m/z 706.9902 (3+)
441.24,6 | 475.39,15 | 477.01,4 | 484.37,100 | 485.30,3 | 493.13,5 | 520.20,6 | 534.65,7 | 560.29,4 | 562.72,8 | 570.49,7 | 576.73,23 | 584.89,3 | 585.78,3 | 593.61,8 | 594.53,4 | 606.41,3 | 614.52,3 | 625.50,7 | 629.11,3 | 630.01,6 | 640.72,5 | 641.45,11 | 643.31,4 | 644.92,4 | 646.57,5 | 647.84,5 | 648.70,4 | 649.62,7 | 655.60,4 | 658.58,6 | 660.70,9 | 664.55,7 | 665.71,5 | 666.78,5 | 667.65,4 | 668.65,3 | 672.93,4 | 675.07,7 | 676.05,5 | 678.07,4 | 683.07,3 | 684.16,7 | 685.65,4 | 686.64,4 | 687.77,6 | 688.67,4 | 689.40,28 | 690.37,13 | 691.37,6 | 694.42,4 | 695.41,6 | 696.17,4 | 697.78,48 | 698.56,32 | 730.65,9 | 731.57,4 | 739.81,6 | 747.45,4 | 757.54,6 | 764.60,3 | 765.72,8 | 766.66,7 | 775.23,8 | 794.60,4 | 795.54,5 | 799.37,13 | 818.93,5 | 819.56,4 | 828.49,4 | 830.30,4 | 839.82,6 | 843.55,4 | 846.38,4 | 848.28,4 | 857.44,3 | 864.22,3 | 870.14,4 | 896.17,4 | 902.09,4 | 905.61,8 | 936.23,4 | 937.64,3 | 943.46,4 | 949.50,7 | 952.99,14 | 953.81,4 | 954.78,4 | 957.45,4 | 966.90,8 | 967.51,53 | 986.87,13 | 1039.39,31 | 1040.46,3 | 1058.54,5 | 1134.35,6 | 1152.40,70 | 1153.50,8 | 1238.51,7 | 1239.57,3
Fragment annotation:
* 441.24 = y3 +MYK
* 641.45 = y5 +AE
* 799.37 = y7 +SA
* 967.51 = y9 +PA
* 484.37 = y9^2
* 1039.39 = b9
* 1152.40 = b10 +I
* 576.73 = b10^2
* 660.70 = b12^2 +PA
* 775.23 = b15^2 +SAA
* 905.61 = b17^2 +EM
* 986.87 = b18^2 +Y
* 475.39 = y9-H2O^2
* 1040.46 = b9 iso1
* 1153.50 = b10 iso1
Top candidate: YLESSSQEDIPASAAEMYK
Match confidence: 99%
Formula: C91H139N21O35S | Bond coverage: 8 of 18 | Observed mass: 2117.949 Da | Order not fixed by the main ion series: Y1-D9, P11-A12, S13-A14

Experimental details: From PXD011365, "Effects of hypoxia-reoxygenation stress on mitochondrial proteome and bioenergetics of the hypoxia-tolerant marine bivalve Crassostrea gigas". The origin of the sample is Magallana gigas. Conditions of this sample: material: gill mitochondria. Cleaved with trypsin. Precursor fragmentation: CID. Fragments were measured at unit resolution, so match them within 0.5 m/z.